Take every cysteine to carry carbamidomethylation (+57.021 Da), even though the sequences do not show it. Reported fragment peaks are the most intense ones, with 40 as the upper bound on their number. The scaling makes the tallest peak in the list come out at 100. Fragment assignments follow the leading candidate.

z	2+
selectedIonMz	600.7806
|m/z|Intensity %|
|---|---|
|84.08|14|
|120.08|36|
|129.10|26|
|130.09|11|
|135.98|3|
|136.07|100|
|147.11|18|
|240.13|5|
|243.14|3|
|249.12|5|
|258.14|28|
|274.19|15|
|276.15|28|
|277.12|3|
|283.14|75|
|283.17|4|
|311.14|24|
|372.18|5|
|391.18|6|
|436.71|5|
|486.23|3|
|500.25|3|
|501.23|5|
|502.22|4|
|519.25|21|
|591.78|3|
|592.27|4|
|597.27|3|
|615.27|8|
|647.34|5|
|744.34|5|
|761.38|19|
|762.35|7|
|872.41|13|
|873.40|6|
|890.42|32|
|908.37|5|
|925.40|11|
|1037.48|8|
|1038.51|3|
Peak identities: 147.11 = y1 +K, 276.15 = y2 +E, 391.18 = y3 +D, 647.34 = y5 +KQ, 761.38 = y6 +N, 890.42 = y7 +E, 1037.48 = y8 +F, 311.14 = b2 +YF, 925.40 = b7, 129.10 = y1-H2O, 130.09 = y1-NH3, 258.14 = y2-H2O, 501.23 = y4-H2O, 502.22 = y4-NH3, 372.18 = y6-H2O 2+, 872.41 = y7-H2O, 873.40 = y7-NH3, 436.71 = y7-H2O 2+, 283.14 = a2, 591.78 = prec-H2O 2+, 592.27 = prec-NH3 2+, 243.14 = int. NK, 249.12 = int. FE-CO, 277.12 = int. FE, 486.23 = int. NKQD, 84.08 = imm(K-NH3), 120.08 = imm(F), 136.07 = imm(Y)
Peptide call: YFENKQDEK (0.99)
Calculated mass: 1199.5459 Da | Intensity explained: 86% | Backbone bonds with an ion: 7 of 8 | Precursor neutral mass: 1199.547 Da | Stretches of unproven order: K5-Q6

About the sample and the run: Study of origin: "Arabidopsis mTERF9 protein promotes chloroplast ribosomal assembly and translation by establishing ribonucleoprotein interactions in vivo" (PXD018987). The sample is from Arabidopsis thaliana. Protein digestion was performed with trypsin. The peptides were measured on Q Exactive.